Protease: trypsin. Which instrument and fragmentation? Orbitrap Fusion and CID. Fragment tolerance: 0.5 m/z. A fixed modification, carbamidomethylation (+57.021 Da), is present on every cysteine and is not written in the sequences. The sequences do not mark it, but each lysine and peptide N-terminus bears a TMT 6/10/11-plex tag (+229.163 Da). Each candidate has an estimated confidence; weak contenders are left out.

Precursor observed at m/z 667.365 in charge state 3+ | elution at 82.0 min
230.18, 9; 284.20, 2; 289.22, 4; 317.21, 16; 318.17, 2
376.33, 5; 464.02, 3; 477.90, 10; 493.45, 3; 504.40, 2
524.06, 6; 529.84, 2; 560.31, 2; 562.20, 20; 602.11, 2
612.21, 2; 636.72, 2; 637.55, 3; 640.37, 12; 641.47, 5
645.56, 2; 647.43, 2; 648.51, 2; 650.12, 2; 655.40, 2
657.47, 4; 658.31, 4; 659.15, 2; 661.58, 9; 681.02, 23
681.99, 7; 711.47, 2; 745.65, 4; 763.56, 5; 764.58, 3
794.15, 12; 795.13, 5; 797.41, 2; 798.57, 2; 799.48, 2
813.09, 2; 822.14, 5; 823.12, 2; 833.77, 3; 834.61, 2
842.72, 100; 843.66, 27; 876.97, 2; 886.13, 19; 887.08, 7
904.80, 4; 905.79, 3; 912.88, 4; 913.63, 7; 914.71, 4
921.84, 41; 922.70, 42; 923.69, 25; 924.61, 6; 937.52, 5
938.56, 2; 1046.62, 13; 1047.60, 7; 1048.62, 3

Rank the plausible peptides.
SPPEASRPWVCQK (high, 99%)

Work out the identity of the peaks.
842.72 -> y12²⁺, 681.02 -> y9²⁺, 562.20 -> y12³⁺, 317.21 -> b1, 1046.62 -> y6, 640.37 -> b4, 794.15 -> y11²⁺, 477.90 -> b7²⁺, 661.58 -> parent-H2O³⁺, 1047.60 -> y6 isotope, 641.47 -> b4 isotope, 763.56 -> y4, 376.33 -> y1, 289.22 -> a1, 764.58 -> y4 isotope, 504.40 -> y2, 645.56 -> y8²⁺, 711.47 -> b5, 813.09 -> b12²⁺

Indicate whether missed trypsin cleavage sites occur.
None present.